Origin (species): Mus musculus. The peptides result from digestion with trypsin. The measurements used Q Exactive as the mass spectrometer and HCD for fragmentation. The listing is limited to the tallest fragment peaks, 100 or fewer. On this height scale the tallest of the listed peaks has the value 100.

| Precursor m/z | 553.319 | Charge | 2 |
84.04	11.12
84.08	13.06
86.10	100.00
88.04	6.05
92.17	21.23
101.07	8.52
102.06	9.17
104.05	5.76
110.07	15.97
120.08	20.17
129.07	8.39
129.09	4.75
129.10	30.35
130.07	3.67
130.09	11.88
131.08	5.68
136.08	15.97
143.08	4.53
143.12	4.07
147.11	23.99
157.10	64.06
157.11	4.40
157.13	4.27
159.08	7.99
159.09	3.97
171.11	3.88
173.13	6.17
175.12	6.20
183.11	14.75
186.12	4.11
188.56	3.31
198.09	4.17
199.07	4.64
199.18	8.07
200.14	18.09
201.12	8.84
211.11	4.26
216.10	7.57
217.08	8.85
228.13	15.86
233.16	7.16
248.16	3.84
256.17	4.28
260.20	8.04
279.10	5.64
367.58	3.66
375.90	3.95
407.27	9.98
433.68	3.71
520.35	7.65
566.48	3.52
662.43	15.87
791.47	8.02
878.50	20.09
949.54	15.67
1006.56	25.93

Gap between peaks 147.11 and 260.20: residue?
The gap amounts to 113.09; the matching residue is leucine or isoleucine (L/I) at residue mass 113.08.

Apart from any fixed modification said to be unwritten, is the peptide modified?
No, none to report.

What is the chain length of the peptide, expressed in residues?
Residue count: 11.

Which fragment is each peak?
{"y(1)": 147.11, "y(2)": 260.20, "y(3)": 407.27, "y(4)": 520.35, "y(6)": 662.43, "y(7)": 791.47, "y(8)": 878.50, "y(9)": 949.54, "y(10)": 1006.56, "b(2)": 157.10, "b(3)": 228.13, "y(1)-17": 130.09, "a(2)": 129.10, "a(3)": 200.14, "internal GA-28": 101.07, "internal GA": 129.07, "internal AS-28": 131.08, "internal AA": 143.08, "internal AS": 159.08, "internal GAS-18": 198.09, "internal SE-18": 199.07, "internal GAS": 216.10, "internal SE": 217.08, "internal AAL": 256.17, "E-18 immonium": 84.04, "K-17 immonium": 84.08, "L/I immonium": 86.10, "E immonium": 102.06, "F immonium": 120.08}

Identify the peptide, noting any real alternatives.
  VGASEAALFLK, 99%

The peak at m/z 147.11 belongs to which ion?
Ion y(1) is the peak at m/z 147.11: the last residue (K), charge 1+.

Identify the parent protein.
Epidermal growth factor receptor substrate 15-like 1 (Eps15l1, Q60902), residues 34 to 44.